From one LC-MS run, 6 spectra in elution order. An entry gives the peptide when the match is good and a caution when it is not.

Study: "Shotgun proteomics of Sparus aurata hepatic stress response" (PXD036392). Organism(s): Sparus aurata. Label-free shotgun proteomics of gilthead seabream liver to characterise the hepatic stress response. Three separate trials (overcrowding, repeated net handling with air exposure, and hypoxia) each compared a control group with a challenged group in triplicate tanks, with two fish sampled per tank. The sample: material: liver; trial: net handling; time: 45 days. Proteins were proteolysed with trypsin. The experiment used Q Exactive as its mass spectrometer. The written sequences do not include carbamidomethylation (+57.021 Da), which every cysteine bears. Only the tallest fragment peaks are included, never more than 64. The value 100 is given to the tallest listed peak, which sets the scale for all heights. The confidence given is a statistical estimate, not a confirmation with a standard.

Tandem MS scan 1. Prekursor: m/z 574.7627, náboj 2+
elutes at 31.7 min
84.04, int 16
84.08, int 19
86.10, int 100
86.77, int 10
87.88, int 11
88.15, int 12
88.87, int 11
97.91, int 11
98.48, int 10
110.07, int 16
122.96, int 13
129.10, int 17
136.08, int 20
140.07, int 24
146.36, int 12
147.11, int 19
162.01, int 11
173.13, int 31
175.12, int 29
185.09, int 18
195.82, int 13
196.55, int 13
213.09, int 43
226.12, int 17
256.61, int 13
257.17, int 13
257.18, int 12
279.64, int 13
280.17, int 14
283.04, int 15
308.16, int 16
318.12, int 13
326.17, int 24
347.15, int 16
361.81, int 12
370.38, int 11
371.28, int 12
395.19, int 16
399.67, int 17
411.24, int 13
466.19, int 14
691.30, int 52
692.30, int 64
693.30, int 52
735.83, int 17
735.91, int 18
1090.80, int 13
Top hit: no reliable match
Neutral mass: 1147.511 Da

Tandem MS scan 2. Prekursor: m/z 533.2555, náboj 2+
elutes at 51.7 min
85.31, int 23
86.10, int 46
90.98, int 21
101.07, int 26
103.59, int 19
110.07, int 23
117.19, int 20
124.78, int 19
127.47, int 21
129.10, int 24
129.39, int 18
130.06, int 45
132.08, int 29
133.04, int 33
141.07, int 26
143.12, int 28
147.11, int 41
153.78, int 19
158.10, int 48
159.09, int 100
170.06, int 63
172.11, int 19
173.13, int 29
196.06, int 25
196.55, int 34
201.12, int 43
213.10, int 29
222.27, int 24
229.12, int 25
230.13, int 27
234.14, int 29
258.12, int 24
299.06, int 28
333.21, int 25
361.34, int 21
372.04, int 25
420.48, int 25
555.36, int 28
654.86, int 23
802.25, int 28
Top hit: WACISDVSK
Certainty: 45%
Neutral mass: 1064.496 Da
Peaks accounted for:
147.11  y1
234.14  y2
333.21  y3
258.12  b2
129.10  y1-H2O
230.13  a2
86.10  immonium L/I
133.04  immonium C(cam)
159.09  immonium W

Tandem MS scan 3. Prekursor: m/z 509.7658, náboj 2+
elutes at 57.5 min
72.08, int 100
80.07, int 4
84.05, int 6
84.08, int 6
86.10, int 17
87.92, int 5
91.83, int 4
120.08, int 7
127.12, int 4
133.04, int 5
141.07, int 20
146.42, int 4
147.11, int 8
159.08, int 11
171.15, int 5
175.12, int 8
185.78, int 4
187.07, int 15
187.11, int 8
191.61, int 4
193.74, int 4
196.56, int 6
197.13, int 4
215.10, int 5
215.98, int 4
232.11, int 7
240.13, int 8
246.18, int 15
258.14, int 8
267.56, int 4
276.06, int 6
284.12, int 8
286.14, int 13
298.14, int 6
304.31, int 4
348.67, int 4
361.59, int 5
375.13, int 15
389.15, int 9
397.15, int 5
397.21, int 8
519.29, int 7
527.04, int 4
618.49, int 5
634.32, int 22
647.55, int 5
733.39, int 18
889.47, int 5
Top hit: ADVVDCIVK
Certainty: 90%
Share of listed intensity explained: 63%
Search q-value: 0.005
Neutral mass: 1017.517 Da
Residues the ladder does not order: A1-D2, C6-I7
Peaks accounted for:
147.11  y1
246.18  y2
519.29  y4
634.32  y5
733.39  y6
187.07  b2
286.14  b3
159.08  a2
258.14  a3
187.11  internal-DV-CO
215.10  internal-DV
276.06  internal-DC
375.13  internal-VDC
389.15  internal-DCI
72.08  immonium V
84.08  immonium K-NH3
86.10  immonium L/I
133.04  immonium C(cam)

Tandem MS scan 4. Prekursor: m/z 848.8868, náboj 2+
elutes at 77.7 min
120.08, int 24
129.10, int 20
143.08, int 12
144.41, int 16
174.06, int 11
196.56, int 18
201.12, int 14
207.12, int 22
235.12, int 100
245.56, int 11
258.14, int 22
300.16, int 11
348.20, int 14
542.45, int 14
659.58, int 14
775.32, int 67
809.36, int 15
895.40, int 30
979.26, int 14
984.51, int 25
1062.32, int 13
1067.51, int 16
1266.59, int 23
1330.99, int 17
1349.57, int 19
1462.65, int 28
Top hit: PHLMSQDIPDDWDK
Certainty: 85%
Share of listed intensity explained: 48%
Neutral mass: 1695.759 Da
Residues the ladder does not order: P1-H2, M4-D7, P9-K14
Peaks accounted for:
775.32  y6
1349.57  y11
1462.65  y12
235.12  b2
348.20  b3
809.36  b7
129.10  y1-H2O
207.12  a2

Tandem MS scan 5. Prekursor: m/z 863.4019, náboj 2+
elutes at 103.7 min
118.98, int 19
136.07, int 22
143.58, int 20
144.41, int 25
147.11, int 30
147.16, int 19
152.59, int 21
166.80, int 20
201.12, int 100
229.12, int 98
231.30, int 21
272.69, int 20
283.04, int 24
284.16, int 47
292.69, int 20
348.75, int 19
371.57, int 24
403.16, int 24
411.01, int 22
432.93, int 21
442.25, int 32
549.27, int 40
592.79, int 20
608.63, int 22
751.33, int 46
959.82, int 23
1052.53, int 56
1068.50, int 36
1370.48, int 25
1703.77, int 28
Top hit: IDIDSNGFISDCELK
Certainty: 90%
Share of listed intensity explained: 40%
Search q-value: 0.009
Neutral mass: 1724.789 Da
Residues the ladder does not order: I1-D2, I3-N6, G7-I9, S10-D11, C12-L14
Peaks accounted for:
147.11  y1
549.27  y4
751.33  y6
1068.50  y9
229.12  b2
201.12  a2
403.16  internal-CEL

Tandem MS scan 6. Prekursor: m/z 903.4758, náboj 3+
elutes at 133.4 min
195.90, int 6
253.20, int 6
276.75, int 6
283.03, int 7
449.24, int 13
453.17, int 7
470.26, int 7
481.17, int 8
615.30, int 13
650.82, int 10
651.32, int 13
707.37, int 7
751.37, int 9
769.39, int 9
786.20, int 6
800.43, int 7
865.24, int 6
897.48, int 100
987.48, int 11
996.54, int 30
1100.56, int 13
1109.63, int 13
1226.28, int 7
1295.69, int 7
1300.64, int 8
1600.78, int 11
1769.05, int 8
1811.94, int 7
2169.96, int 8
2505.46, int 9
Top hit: unknown
Neutral mass: 2707.406 Da